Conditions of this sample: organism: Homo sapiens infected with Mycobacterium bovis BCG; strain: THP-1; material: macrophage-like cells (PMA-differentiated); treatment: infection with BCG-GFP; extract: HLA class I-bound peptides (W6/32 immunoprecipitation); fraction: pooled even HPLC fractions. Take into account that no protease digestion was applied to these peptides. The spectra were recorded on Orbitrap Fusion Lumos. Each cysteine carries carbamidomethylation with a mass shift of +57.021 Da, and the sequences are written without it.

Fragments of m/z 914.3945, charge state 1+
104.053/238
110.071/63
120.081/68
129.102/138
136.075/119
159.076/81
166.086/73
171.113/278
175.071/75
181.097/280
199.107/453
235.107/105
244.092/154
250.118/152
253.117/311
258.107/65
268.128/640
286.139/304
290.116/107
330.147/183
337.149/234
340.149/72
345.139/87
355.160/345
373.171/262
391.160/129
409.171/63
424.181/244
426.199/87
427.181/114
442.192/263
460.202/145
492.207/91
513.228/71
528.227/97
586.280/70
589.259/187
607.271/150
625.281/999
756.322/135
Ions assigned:
| m/z | ion |
|---|---|
| 166.086 | y1 +F |
| 253.117 | y2 +S |
| 340.149 | y3 +S |
| 427.181 | y4 +S |
| 528.227 | y5 +T |
| 625.281 | y6 +P |
| 756.322 | y7 +M |
| 159.076 | b2 +SA |
| 290.116 | b3 +M |
| 235.107 | y2-H2O |
| 409.171 | y4-H2O |
| 607.271 | y6-H2O |
| 268.128 | internal PTS-H2O |
| 286.139 | internal PTS |
| 330.147 | internal MPT |
| 373.171 | internal PTSS |
| 460.202 | internal PTSSS |
| 104.053 | Imm-M |
| 120.081 | Imm-F |
Best candidate: SAMPTSSSF
Confidence: 99%
Other possibilities: -
Modifications: none; Formula: C38H59N9O15S; Calculated mass: 913.3851 Da; Backbone bonds with an ion: 7 of 8; Source protein: Centrosomal protein of 170 kDa (CEP170, Q5SW79); Protein positions: 1273-1281; Residues the ladder does not order: S1-A2